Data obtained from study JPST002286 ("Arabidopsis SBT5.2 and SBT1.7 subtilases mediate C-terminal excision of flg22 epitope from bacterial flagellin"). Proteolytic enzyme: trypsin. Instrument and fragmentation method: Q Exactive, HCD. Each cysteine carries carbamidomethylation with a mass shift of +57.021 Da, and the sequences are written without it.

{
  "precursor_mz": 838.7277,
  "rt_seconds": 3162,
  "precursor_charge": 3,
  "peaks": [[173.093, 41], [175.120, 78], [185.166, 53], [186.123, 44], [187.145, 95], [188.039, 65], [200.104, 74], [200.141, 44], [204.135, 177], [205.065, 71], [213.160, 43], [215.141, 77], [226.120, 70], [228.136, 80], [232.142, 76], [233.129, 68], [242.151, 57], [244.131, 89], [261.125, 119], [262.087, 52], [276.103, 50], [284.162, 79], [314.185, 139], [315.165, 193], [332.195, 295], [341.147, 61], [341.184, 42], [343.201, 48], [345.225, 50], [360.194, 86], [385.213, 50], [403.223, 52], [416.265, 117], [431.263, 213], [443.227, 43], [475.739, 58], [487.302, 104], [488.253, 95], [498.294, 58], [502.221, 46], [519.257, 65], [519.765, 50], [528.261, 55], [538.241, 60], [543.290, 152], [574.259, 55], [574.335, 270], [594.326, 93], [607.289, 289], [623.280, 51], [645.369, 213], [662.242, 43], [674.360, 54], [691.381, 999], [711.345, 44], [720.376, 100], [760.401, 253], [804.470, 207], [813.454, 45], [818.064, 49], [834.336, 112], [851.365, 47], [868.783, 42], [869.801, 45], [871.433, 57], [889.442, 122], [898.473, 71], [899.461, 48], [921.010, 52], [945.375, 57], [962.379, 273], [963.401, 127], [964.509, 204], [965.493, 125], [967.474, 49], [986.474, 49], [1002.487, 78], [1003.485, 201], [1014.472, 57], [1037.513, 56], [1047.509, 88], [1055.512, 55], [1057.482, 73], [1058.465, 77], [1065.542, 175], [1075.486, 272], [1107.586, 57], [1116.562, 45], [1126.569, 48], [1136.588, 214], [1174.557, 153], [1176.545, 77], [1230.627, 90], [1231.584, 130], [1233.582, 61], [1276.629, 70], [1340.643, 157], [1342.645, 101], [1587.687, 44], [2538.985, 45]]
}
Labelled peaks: int(TA) 173.093; int(LV-CO) 185.166; y2-H2O 186.123; int(AQ) 200.104; int(VQ-CO) 200.141; y2 204.135; int(GM[Oxidation]) 205.065; int(LV) 213.160; b2-H2O 226.120; int(VQ) 228.136; int(PY-CO) 233.129; int(QL) 242.151; b2 244.131; int(PY) 261.125; int(CT) 262.087; int(GM[Oxidation]A) 276.103; y3-H2O 314.185; y3-NH3 315.165; y3 332.195; int(PYV) 360.194; y4 431.263; int(PYVQ) 488.253; b4 502.221; b9 2+ 538.241; y5 594.326; b11-H2O 2+ 607.289; b5 662.242; y6-NH3 674.360; y6 691.381; y13-H2O 2+ 711.345; y7 804.470; b7 834.336; b8-NH3 945.375; b8 962.379; y8 964.509; y9-H2O 1047.509; b9-H2O 1057.482; b9-NH3 1058.465; y9 1065.542; b9 1075.486; y10 1136.588; b10 1174.557; b11 1231.584; y12 1340.643
Candidates, best first:
1. DKEECTAQLVGM[Oxidation]ATCLPYVQGK (prob. 0.99)
Modified residues: oxidation on M12
Calculated mass: 2513.1600 Da
Cleavages seen: 17 of 21
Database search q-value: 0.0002
Measured neutral mass: 2513.161 Da
Stretches of unproven order: D1-K2, T6-A7, G21-K22